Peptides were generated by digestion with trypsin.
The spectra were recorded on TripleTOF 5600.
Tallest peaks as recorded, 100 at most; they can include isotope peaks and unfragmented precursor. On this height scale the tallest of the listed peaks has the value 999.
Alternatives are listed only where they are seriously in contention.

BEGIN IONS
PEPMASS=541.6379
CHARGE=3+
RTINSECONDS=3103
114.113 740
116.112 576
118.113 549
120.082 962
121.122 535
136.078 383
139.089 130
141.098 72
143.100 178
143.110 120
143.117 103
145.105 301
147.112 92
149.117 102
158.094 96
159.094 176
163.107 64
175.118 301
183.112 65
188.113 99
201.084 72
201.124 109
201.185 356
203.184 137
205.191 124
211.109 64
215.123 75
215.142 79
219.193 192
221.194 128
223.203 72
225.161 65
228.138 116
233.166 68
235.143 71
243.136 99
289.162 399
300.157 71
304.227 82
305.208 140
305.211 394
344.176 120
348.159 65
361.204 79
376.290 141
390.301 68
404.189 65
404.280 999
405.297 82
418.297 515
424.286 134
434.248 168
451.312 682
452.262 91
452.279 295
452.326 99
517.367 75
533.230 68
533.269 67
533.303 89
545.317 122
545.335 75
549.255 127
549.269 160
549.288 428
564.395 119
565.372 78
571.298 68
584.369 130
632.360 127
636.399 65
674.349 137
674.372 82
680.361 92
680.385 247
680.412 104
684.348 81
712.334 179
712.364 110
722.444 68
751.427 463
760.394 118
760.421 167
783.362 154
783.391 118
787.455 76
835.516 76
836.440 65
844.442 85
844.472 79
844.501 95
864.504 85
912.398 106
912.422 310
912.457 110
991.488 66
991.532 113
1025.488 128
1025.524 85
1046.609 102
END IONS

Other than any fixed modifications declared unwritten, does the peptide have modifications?
Yes. On the peptide: an iTRAQ 8-plex tag on the N-terminus.

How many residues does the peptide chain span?
Its length is 11 residues.

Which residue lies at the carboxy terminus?
Arginine, R.

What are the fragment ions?
175.118 y1 +R, 361.204 y2 +W, 545.317 y4 +AI, 674.372 y5 +E, 787.455 y6 +L, 844.472 y7 +G, 991.532 y8 +F, 404.280 b1 +[+304.2054]-V, 158.094 y1-NH3, 344.176 y2-NH3, 376.290 a1, 159.094 W immonium, 305.211 tag ion, 114.113 tag reporter, 116.112 tag reporter, 118.113 tag reporter, 121.122 tag reporter

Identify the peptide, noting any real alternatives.
* [+304.2054]-VPMFGLEAIWR	0.99

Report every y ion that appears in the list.
y1, y2, y4, y5, y6, y7 and y8.

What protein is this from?
Sarcosine dehydrogenase (SARDH, A0ABI7VTS0), residues 904 to 914.